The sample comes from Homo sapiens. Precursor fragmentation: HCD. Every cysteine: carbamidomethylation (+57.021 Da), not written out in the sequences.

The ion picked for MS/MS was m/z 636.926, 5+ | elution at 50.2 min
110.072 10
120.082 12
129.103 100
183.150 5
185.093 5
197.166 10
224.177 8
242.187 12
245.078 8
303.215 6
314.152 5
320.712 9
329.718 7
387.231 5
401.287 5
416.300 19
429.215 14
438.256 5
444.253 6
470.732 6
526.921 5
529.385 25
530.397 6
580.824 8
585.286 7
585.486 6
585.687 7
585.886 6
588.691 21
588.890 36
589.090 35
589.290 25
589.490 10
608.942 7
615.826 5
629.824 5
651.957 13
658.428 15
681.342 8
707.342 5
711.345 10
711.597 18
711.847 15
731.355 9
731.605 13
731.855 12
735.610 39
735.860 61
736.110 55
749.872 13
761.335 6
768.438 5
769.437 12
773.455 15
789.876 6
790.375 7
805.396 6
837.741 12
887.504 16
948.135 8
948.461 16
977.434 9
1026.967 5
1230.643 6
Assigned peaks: 303.215 (y2 +RK), 416.300 (y3 +I), 529.385 (y4 +L), 658.428 (y5 +E), 329.718 (y5^2), 773.455 (y6 +D), 387.231 (y6^2), 887.504 (y7 +N), 444.253 (y7^2), 1230.643 (y10 +DEV), 615.826 (y10^2), 681.342 (y11^2 +M), 749.872 (y12^2 +H), 805.396 (y20^3), 837.741 (y21^3 +P), 588.691 (y25^5), 242.187 (b2 +KL), 129.103 (y1-H2O), 320.712 (y5-H2O^2), 224.177 (b2-H2O), 429.215 (int. PPSF), 110.072 (Imm-H), 120.082 (Imm-F), 588.890 (y25^5 13C), 589.090 (y25^5 13C2), 589.290 (y25^5 13C3)
Peptide call: KLPPSFPGNKDELMQHMDEVNDELIRK
Confidence: firm
Mods: none
Formula: C138H222N38O44S2
Matched intensity: 50%
Bonds covered: 12 of 26
Taxon: Homo sapiens
Measured neutral mass: 3179.594 Da
Order not fixed by the main ion series: K1-L2, P3-F6, G8-Q15, D18-V20, R26-K27